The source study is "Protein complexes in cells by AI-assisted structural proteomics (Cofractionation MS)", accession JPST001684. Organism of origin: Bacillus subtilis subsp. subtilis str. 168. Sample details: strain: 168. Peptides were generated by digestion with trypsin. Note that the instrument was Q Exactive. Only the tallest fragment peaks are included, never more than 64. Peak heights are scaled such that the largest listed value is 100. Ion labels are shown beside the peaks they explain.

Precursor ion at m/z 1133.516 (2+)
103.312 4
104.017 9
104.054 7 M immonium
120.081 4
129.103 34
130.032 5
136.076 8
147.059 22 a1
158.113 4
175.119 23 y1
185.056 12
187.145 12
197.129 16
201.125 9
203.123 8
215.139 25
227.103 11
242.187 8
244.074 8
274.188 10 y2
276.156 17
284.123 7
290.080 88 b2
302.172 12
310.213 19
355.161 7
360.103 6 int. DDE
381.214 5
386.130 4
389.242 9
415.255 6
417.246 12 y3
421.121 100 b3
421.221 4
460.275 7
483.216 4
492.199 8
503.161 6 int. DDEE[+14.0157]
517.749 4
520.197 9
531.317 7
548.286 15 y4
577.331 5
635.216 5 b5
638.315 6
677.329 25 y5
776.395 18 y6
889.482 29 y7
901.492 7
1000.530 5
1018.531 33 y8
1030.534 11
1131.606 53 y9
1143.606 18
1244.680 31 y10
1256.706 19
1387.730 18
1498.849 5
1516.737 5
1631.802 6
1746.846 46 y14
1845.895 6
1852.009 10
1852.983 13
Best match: C[+71.0371]DMVDDEE[+14.0157]LLELVEME[+14.0157]VR
ID confidence: outside chance, 35%
Observed mass: 2265.017 Da